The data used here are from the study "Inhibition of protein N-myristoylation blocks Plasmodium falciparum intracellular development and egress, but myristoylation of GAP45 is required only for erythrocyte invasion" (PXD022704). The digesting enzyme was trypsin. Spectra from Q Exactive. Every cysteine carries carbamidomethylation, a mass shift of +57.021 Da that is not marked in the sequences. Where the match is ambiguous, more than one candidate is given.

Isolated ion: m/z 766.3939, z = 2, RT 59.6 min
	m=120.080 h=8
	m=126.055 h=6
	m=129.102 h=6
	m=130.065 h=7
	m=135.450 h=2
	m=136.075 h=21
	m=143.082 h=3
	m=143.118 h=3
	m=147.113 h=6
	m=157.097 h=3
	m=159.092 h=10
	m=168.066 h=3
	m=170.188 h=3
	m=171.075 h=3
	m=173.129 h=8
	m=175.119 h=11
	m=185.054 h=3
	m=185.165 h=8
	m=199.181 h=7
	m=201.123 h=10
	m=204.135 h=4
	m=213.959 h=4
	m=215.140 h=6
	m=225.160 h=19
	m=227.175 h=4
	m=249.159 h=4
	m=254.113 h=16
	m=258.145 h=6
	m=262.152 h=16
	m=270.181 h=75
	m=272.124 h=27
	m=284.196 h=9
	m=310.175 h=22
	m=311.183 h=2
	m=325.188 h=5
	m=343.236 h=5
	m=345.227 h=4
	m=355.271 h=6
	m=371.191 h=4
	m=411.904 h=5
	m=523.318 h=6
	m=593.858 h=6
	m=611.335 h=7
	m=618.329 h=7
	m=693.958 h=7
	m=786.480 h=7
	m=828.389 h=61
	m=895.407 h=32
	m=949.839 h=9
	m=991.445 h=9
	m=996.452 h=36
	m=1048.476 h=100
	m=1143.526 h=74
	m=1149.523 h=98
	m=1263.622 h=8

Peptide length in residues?
14 residues long.

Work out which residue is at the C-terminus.
That is lysine (K).

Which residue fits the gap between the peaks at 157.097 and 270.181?
For a gap of 113.084, the match is leucine or isoleucine (L/I), with residue mass 113.084.

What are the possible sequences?
VGLLTGYGCSTLYK (confidence 99%)

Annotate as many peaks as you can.
- 129.102: a2+
- 136.075: imm. Y
- 147.113: y1+
- 157.097: b2+
- 199.181: int. LL-CO
- 215.140: int. LT
- 227.175: int. LL
- 270.181: b3+
- 284.196: int. GLL
- 310.175: y2+
- 523.318: b6-H2O+
- 611.335: y5+
- 828.389: y7+
- 991.445: y8+
- 1048.476: y9+
- 1149.523: y10+